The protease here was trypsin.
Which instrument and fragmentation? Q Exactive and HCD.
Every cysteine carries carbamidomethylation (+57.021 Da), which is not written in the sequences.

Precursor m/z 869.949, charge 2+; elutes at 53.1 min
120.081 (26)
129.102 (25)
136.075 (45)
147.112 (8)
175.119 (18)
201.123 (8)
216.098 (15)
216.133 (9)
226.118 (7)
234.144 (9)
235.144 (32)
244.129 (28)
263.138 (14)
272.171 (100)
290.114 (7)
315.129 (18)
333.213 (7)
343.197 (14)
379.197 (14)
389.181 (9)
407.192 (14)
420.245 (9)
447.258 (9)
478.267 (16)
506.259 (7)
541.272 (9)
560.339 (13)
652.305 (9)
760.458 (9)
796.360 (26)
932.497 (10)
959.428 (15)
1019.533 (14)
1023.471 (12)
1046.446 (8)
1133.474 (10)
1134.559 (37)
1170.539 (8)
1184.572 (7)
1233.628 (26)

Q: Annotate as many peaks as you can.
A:
mz,ion
147.112,y1
333.213,y3
447.258,y4
560.339,y5
760.458,y7
932.497,y9
1019.533,y10
1134.559,y11
1233.628,y12
263.138,b2
407.192,b4
506.259,b5
129.102,y1-H2O
389.181,b4-H2O
235.144,a2
379.197,a4
478.267,a5
226.118,int. SGV-H2O
244.129,int. SGV
343.197,int. SGVV
136.075,imm(Y)

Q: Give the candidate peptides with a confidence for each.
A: VYSGVVN[Deamidated]SGDTVLNSVK
Posterior probability: 98%

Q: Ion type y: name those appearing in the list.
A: y1, y3, y4, y5, y7, y9, y10, y11 and y12.

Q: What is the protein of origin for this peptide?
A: Elongation factor G (fusA, P0A6N0), residues 338 to 354.

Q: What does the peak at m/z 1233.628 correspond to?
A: m/z 1233.628 is identified as y12, representing the last 12 residues (VNSGDTVLNSVK), charge 1+.